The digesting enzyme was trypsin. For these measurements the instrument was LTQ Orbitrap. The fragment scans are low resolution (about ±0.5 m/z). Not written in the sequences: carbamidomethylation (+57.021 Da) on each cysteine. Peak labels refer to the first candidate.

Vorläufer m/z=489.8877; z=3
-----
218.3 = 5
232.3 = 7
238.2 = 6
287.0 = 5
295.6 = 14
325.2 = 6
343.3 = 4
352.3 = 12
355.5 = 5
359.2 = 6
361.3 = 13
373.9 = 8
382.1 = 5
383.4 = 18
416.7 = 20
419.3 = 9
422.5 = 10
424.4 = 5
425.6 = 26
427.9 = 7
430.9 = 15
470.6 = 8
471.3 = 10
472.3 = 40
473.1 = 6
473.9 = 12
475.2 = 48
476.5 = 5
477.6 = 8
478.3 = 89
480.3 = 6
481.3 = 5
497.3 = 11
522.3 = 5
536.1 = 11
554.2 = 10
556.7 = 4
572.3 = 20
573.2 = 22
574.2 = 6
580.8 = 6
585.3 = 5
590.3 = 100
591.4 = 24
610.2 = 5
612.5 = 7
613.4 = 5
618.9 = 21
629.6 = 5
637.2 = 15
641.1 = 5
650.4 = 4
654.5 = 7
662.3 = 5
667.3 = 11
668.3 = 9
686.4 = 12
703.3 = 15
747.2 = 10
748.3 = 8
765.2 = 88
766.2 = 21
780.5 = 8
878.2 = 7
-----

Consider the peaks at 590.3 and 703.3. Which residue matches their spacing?
Taking the difference yields 113.0, in agreement with leucine or isoleucine (L/I), residue mass 113.1.

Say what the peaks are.
295.6	y5 2+
352.3	y6 2+
361.3	y3
383.4	b6 2+
416.7	y7 2+
424.4	b4-H3PO4
430.9	b7-H2O 2+
473.9	y8 2+
475.2	y4
497.3	b8 2+
522.3	b4
554.2	b9 2+
572.3	y5-H2O
573.2	y5-NH3
574.2	y5-NH3 iso1
590.3	y5
591.4	y5 iso1
618.9	b10 2+
637.2	b5
667.3	b6-H3PO4
703.3	y6
765.2	b6
766.2	b6 iso1

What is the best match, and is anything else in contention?
QLS[+79.9663]IDQLDNEGR [secure, 99%]

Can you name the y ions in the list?
y3, y4, y5, y6, y7 and y8.

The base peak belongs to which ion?
Peak at m/z 590.3, assigned y5: the last 5 residues (DNEGR), charge 1+.

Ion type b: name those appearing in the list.
b4, b5, b6, b8, b9 and b10.